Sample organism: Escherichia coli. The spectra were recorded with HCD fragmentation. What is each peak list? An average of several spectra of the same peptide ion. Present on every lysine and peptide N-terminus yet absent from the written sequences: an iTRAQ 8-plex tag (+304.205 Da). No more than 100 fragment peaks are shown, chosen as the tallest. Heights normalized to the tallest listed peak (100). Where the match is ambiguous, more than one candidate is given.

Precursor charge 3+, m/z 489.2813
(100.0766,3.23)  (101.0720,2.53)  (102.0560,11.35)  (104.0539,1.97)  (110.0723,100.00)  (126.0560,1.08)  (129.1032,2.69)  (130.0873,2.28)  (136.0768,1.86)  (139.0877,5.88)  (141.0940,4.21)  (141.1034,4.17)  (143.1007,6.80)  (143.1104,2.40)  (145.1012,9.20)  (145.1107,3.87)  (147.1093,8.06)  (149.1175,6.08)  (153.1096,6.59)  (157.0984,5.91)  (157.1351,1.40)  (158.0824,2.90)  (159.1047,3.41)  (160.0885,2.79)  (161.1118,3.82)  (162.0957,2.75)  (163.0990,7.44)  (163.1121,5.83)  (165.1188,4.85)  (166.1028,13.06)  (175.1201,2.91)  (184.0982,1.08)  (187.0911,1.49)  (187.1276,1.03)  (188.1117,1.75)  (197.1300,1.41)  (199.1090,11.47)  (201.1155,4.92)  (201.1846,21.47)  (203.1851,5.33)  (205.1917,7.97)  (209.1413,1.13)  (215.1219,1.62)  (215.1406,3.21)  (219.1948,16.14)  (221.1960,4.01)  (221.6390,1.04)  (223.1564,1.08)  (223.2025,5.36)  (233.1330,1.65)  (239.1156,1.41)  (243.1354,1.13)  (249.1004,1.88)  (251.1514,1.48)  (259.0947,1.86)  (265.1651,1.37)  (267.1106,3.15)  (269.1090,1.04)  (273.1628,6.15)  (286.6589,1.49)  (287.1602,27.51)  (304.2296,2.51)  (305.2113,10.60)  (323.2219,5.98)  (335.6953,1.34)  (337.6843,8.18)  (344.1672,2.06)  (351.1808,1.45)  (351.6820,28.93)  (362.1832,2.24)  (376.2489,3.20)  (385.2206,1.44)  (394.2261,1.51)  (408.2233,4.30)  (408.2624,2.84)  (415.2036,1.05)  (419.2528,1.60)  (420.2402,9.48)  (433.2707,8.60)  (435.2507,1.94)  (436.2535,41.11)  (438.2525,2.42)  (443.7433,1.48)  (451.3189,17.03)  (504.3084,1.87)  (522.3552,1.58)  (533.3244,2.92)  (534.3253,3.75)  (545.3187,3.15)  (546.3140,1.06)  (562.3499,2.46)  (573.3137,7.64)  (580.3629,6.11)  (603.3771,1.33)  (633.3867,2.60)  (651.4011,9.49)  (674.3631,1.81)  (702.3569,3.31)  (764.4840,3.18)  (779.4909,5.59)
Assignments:
y1 +K 451.3189
y2 +E 580.3629
y3 +A 651.4011
y4 +L 764.4840
b1 +M 436.2535
b2 +H 573.3137
b2^2 287.1602
b3 +E 702.3569
b3^2 351.6820
b4^2 +L 408.2233
b5^2 +A 443.7433
y2-H2O 562.3499
y3-H2O 633.3867
a1 408.2624
a2 545.3187
a3 674.3631
internal EL-CO 215.1406
internal HE-CO 239.1156
internal EL 243.1354
internal HE-H2O 249.1004
internal HE 267.1106
Imm-E 102.0560
Imm-M 104.0539
Imm-H 110.0723
whole tag 305.2113
a2 isotope 546.3140
Leading candidate: MHELAEK - 99%
Chemical formula: C50[13C]14H108N16[15N]2O18S
Share of listed intensity explained: 50%